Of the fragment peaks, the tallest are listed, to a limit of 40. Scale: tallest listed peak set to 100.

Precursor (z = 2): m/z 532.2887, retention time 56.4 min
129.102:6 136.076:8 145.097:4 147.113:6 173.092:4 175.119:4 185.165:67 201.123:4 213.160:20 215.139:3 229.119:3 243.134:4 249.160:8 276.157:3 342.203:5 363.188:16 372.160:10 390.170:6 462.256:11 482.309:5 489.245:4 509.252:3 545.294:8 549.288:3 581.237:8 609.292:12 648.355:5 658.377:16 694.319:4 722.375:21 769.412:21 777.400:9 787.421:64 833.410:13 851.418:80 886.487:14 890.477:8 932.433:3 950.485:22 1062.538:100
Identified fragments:
y1-H2O 129.102
y1 147.113
a2 185.165
int(VE-CO) 201.123
b2 213.160
int(EL-CO) 215.139
int(VE) 229.119
int(EL) 243.134
y2 276.157
b3 342.203
y3 363.188
int(ELM[+15.9949]-H2O) 372.160
int(ELM[+15.9949]) 390.170
y4 462.256
y5-CH4SO 545.294
y5 609.292
y6-CH4SO 658.377
y6 722.375
y7-CH4SO 787.421
y7-H2O 833.410
y7 851.418
y8-CH4SO 886.487
y8 950.485
Possible peptides: {"LVELM[+15.9949]VSEK": 0.99}
Chemical formula: C46H82N10O16S
Precursor error: -0.2 ppm
Share of listed intensity explained: 68%
Cleavages seen: 8 of 8
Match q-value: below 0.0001
Source protein: Sperm-associated antigen 6 (g.19714, A0A1B6F7E2)

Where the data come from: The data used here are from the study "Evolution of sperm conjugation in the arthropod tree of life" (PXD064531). Proteolytic enzyme: trypsin. Measured on Orbitrap Fusion Lumos.